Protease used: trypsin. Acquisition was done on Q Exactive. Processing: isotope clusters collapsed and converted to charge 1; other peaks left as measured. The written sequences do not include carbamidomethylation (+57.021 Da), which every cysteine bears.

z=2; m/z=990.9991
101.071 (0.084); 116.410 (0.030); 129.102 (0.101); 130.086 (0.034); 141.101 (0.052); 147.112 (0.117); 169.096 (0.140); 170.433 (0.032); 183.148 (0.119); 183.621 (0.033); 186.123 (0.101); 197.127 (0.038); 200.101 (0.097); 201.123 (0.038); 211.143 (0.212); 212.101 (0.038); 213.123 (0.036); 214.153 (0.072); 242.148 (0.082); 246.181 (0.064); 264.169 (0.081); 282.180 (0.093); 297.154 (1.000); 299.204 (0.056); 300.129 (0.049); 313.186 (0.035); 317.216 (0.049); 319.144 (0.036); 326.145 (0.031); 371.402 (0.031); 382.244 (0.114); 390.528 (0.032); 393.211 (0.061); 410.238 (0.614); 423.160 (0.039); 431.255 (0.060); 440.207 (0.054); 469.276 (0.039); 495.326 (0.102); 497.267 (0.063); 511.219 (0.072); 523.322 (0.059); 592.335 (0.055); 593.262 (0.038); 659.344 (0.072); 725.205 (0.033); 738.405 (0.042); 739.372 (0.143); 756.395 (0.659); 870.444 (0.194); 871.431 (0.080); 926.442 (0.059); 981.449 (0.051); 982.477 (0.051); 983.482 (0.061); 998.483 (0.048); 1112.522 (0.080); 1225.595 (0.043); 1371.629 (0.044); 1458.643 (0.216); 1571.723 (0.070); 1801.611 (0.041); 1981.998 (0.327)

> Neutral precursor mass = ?
1979.984 Da. Working: subtract the proton mass 1.00728 from the m/z, then multiply by 2.

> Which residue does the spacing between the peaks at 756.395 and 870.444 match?
The spacing of 114.049 matches asparagine (N), whose residue mass is 114.043.

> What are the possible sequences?
IPAQLSGAMNQNPNNNAVK
Confidence in the match: confident, 99%

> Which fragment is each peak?
101.071,immonium Q
129.102,y1-H2O+
130.086,y1-NH3+
141.101,int PA-CO
147.112,y1+
169.096,int PA
183.148,a2+
200.101,int AQ
201.123,int LS
211.143,b2+
212.101,int NP
214.153,int QL-CO
242.148,int QL
246.181,y2+
264.169,b3-H2O+
282.180,b3+
297.154,int PAQ
299.204,y3-H2O+
300.129,int NNA
313.186,int AQL
317.216,y3+
326.145,int NPN
382.244,a4+
393.211,b4-NH3+
410.238,b4+
431.255,y4+
495.326,a5+
497.267,int PAQLS
523.322,b5+
592.335,b6-H2O+
659.344,y6+
738.405,b8+
739.372,y7-NH3+
756.395,y7+
870.444,y8+
982.477,precursor-NH3++
983.482,b10+
998.483,y9+
1112.522,y10+
1225.595,b12+
1371.629,y13+
1458.643,y14+

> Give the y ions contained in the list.
y1, y2, y3, y4, y6, y7, y8, y9, y10, y13 and y14.

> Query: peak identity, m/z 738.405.
m/z 738.405 corresponds to b8+, i.e. the first 8 residues (IPAQLSGA), charge 1+.

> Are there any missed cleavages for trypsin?
Missed sites: 0.